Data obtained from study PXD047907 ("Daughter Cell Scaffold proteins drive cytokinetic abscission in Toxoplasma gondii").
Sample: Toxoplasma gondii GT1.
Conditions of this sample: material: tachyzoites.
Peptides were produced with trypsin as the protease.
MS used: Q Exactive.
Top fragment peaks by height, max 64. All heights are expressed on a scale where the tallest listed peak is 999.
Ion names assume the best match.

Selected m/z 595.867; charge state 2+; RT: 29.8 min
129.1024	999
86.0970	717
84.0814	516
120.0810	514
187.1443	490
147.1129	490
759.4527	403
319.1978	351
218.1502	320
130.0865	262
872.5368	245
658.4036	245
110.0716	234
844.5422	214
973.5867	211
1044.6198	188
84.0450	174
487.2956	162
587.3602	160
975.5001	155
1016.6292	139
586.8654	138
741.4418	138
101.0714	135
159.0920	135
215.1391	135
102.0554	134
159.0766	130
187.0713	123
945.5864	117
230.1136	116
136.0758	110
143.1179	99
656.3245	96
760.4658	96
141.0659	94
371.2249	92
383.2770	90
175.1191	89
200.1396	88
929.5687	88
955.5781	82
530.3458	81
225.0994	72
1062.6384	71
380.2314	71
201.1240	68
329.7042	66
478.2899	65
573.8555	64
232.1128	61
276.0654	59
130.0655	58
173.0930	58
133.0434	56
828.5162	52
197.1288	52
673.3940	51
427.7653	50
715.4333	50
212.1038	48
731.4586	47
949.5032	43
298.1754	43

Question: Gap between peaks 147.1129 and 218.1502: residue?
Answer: The gap amounts to 71.0373; the matching residue is alanine (A) at residue mass 71.0371.

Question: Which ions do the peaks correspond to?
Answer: 147.1129 [y1] | 218.1502 [y2] | 319.1978 [y3] | 383.2770 [b3] | 530.3458 [b4] | 658.4036 [b5] | 329.7042 [b5++] | 759.4527 [b6] | 380.2314 [b6++] | 872.5368 [b7] | 973.5867 [b8] | 487.2956 [b8++] | 1044.6198 [b9] | 129.1024 [y1-H2O] | 130.0865 [y1-NH3] | 200.1396 [y2-H2O] | 201.1240 [y2-NH3] | 741.4418 [b6-H2O] | 371.2249 [b6-H2O++] | 427.7653 [b7-H2O++] | 955.5781 [b8-H2O] | 478.2899 [b8-H2O++] | 731.4586 [a6] | 844.5422 [a7] | 945.5864 [a8] | 1016.6292 [a9] | 586.8654 [p-H2O++] | 173.0930 [internal-TA] | 187.1443 [internal-TI-CO] | 197.1288 [internal-TI-H2O] | 212.1038 [internal-QT-H2O] | 215.1391 [internal-TI] | 230.1136 [internal-QT] | 84.0450 [immonium Q-NH3] | 84.0814 [immonium K-NH3] | 86.0970 [immonium L/I] | 101.0714 [immonium Q] | 120.0810 [immonium F]

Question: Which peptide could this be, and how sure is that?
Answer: RLIFQTITAK, probability 0.99

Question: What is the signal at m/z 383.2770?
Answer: That peak, m/z 383.2770, is b3: the first 3 residues (RLI), charge 1+.

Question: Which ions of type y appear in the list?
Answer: y1, y2 and y3.